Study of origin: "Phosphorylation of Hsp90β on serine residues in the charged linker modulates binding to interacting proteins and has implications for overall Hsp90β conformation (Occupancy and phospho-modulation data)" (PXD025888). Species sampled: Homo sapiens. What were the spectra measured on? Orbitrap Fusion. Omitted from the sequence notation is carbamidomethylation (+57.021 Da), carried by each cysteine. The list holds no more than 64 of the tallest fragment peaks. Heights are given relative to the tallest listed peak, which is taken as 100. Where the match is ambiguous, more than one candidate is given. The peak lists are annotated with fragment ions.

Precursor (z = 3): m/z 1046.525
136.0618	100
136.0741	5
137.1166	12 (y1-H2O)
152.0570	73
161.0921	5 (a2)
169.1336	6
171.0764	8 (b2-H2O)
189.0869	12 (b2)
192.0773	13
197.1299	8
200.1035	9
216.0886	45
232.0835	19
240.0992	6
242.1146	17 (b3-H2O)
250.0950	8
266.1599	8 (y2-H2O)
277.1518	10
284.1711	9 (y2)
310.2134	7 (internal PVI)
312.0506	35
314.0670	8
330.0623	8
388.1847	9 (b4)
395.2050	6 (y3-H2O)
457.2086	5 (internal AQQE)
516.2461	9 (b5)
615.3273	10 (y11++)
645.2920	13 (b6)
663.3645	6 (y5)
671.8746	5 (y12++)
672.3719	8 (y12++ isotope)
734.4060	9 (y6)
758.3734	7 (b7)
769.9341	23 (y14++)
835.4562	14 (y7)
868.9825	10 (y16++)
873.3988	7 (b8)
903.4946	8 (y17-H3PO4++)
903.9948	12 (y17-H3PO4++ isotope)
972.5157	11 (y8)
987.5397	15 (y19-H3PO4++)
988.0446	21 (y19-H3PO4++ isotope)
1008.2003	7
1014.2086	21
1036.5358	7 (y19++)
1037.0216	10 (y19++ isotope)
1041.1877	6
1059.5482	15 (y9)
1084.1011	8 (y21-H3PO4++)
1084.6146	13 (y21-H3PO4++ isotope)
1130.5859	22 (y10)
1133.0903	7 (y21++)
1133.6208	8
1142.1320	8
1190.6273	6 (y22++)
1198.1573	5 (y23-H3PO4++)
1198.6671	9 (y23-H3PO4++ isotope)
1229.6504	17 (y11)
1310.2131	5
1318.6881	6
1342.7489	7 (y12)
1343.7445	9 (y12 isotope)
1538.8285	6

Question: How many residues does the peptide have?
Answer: Its length is 29 residues.

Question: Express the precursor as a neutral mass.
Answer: (m/z − 1.00728) × 3 = 3136.553 Da.

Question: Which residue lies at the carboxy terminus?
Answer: It is lysine (K).

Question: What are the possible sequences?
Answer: {"STAQQELDGK[Label:13C(6)15N(2)]PAS[Phospho]PTPVIVASHTANK[Label:13C(6)15N(2)]EEK[Label:13C(6)15N(2)]": 0.95}

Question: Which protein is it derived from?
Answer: Coatomer subunit beta' (COPB2, P35606), residues 847 to 875.